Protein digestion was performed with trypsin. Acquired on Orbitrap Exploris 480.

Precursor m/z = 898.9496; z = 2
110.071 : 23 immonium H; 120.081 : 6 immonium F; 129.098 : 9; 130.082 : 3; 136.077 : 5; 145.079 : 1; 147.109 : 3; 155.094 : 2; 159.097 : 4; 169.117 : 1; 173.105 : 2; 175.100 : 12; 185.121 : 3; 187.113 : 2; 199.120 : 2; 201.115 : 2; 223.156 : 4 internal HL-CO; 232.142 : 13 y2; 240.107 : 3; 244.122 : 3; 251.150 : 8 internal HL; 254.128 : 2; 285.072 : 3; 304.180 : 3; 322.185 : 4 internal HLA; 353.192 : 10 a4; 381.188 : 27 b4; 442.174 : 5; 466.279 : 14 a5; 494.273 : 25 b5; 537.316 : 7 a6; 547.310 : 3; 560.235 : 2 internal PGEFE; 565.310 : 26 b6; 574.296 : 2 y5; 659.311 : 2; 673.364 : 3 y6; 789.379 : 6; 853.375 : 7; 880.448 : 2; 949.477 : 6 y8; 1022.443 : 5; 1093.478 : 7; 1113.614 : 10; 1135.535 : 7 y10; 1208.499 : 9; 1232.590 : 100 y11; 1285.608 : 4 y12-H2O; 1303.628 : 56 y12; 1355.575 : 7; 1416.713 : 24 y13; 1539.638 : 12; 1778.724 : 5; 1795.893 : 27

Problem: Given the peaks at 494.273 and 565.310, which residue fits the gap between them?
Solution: That is a gap of 71.037, so it matches alanine (A) (residue mass 71.037).

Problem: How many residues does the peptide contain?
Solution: Number of residues: 17.

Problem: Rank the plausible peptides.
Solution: SGVHLAPGEFEVLNDGR
Match confidence: 0.99

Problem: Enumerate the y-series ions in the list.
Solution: y2, y5, y6, y8, y10, y11, y12 and y13.